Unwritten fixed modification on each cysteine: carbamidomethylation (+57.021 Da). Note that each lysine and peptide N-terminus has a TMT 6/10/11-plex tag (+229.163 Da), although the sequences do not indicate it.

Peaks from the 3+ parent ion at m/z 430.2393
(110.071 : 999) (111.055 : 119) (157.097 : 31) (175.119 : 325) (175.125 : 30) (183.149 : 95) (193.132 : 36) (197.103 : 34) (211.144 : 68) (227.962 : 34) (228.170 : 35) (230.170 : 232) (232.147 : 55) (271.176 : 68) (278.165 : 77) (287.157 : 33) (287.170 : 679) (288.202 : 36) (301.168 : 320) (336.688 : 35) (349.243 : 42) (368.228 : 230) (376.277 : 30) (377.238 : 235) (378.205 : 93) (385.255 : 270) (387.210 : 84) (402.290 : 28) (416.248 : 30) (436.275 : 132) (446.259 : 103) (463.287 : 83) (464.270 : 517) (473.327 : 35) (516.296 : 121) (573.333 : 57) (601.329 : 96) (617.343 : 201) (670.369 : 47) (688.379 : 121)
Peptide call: FSHATMPLR (firm)
Mods: only the fixed ones; Precursor mass error: +0.0 ppm; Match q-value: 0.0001
Peak labels: {"H immonium": 110.071, "b2": 464.270, "y1": 175.119, "b3(2+)": 301.168, "y3": 385.255, "b1": 377.238, "cleaved tag": 230.170, "y3-NH3": 368.228, "y5": 617.343, "a2": 436.275, "y4": 516.296, "y6": 688.379, "b2-H2O": 446.259, "b3": 601.329, "internal PL-CO": 183.149, "b5-H2O(2+)": 378.205, "b5(2+)": 387.210, "internal PL": 211.144, "y2-NH3": 271.176, "a3": 573.333, "y6-H2O": 670.369, "a1": 349.243, "y3(2+)": 193.132, "y2": 288.202, "b4(2+)": 336.688}

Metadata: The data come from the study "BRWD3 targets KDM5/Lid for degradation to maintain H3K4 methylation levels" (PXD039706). Sample origin: Drosophila melanogaster. Peptides were produced with trypsin as the protease. The fragmentation method was HCD, and the measurements were made on Orbitrap Fusion.